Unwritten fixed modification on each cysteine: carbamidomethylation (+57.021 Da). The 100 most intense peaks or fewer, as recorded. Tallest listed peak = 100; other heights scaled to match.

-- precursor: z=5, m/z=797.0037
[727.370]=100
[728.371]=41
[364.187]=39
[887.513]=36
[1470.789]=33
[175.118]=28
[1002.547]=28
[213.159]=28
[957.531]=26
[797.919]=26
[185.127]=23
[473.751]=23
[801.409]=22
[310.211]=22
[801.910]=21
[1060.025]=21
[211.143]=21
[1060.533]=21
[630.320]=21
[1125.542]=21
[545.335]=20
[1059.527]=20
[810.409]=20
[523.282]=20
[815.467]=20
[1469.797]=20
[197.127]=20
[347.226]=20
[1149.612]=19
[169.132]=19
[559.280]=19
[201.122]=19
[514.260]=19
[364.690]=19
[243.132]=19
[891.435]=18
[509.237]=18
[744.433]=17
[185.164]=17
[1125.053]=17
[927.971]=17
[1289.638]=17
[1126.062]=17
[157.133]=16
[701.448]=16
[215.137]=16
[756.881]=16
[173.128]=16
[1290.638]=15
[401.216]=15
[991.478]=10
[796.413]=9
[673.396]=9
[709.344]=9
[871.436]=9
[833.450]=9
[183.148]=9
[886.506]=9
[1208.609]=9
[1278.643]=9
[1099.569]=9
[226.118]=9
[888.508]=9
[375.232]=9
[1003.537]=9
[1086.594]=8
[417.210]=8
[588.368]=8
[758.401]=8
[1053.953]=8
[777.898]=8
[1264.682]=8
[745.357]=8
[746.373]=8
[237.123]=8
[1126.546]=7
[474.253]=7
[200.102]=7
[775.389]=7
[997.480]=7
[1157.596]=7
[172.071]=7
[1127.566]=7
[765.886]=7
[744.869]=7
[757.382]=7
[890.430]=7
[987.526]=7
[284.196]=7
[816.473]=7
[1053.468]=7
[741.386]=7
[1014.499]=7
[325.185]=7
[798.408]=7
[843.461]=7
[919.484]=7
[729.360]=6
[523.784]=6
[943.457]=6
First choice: IPVLVDGDHVITDSSAIMTYLADKHGQLTYPAGTPER - 90%
Formula: C176H278N46O57S
Protein: Glutathione S-transferase family protein (SPO3435, Q5LMX7)
Protein positions: 47-83
Organism: Ruegeria pomeroyi
Precursor neutral mass: 3979.982 Da
Peak labels:
y(1): 175.118
a(2): 183.148
b(2): 211.143
int. PAG: 226.118
b(3): 310.211
y(7)(2+): 364.187
y(7)(2+) isotope: 364.690
y(3): 401.216
b(9)(2+): 473.751
b(9)(2+) isotope: 474.253
int. IMTY: 509.237
b(10)(2+): 523.282
b(10)(2+) isotope: 523.784
y(5): 559.280
y(6): 630.320
y(7): 727.370
y(7) isotope: 728.371
b(15)-H2O(2+): 765.886
y(14)(2+): 777.898
b(16)-H2O(2+): 801.409
b(16)-H2O(2+) isotope: 801.910
b(16)(2+): 810.409
y(8): 890.430
y(9): 991.478
y(19)(2+): 1059.527
y(19)(2+) isotope: 1060.025
y(19)(2+) 2nd isotope: 1060.533
y(20)(2+): 1125.053
y(22)-NH3(2+): 1208.609
y(12): 1289.638
y(12) isotope: 1290.638

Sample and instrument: Organisms in this study: Alteromonas macleodii and Ruegeria pomeroyi DSS-3. The digesting enzyme was trypsin. The measurements were made on Orbitrap Fusion.